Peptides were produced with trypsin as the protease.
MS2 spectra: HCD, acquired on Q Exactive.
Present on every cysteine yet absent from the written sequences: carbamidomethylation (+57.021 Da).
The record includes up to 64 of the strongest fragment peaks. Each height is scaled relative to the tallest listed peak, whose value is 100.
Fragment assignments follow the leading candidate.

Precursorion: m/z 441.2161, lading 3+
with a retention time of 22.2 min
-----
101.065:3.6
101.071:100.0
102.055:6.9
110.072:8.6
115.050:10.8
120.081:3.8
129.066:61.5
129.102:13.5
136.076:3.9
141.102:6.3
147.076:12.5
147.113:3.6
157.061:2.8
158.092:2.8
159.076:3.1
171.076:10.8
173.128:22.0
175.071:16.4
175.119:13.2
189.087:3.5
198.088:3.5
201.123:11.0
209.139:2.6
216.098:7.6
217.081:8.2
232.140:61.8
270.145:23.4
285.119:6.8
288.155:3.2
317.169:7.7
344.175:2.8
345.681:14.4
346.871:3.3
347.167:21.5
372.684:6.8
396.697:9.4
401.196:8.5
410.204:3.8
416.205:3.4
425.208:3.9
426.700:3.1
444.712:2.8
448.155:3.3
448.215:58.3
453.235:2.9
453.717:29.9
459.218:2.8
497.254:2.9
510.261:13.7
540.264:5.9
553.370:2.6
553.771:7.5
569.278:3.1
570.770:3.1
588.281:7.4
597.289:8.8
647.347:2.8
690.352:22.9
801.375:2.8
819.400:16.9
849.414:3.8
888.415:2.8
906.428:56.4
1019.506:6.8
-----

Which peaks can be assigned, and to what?
y1 +R	175.119
y2 +G	232.140
y3 +D	347.167
y4 +T	448.215
y5 +K(gg)	690.352
y5++	345.681
y6 +E	819.400
y6++	410.204
y7 +S	906.428
y7++	453.717
y8 +L	1019.506
y8++	510.261
y9++ +S	553.771
y10++ +S	597.289
b2 +GA	129.066
b3 +S	216.098
y1-NH3	158.092
y6-H2O++	401.196
y7-H2O	888.415
y7-H2O++	444.712
y10-H2O++	588.281
b3-H2O	198.088
b4-H2O	285.119
a2	101.071
int(SS-CO)	147.076
int(SS-H2O)	157.061
int(AS)	159.076
int(SL-CO)	173.128
int(SS)	175.071
int(SE-CO)	189.087
int(SL)	201.123
int(SE)	217.081
int(SSL-H2O)	270.145
int(SSL)	288.155
int(SEK(gg))	459.218
imm(E)	102.055

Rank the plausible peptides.
1. GASSLSEK(gg)TDGR | 0.99

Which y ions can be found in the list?
y1, y2, y3, y4, y5, y6, y7, y8, y9 and y10.

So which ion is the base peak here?
It is a2 at m/z 101.071: the first 2 residues (GA), charge 1+, minus CO.

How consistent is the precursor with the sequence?
Calc. m/z 441.2163, error -0.4 ppm.